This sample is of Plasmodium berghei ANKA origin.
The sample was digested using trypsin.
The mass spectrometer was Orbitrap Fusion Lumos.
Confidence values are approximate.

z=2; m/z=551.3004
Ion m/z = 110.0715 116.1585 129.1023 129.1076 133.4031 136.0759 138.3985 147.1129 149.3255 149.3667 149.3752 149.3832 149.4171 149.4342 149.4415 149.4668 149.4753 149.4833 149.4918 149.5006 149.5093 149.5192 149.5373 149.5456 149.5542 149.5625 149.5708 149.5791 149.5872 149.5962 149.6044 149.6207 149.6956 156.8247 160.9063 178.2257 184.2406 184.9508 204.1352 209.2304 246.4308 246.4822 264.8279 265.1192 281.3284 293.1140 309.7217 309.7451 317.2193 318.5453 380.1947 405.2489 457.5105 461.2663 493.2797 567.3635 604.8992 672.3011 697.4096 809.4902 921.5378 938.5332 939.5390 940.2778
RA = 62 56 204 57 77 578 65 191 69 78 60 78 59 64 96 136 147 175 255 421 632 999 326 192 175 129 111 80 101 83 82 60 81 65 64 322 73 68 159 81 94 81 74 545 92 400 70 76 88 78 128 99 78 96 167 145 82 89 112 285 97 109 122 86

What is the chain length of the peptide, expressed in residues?
Peptide length = 9 residues.

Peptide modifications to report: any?
The answer is no.

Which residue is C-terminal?
Lysine (K).

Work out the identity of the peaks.
- y1 +K, 147.1129
- y2 +G, 204.1352
- y3 +L, 317.2193
- y5 +HL, 567.3635
- y7 +IE, 809.4902
- y7²⁺, 405.2489
- y8 +E, 938.5332
- b2 +YE, 293.1140
- b5 +IEH, 672.3011
- y1-H2O, 129.1023
- a2, 265.1192
- IEH internal, 380.1947
- IEHL internal, 493.2797
- imm(H), 110.0715
- imm(Y), 136.0759
- y8 isotope, 939.5390

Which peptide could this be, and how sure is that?
YEIEHLLGK (prob. 0.99)

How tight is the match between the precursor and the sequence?
Error in ppm: -0.3 (calculated m/z 551.3006).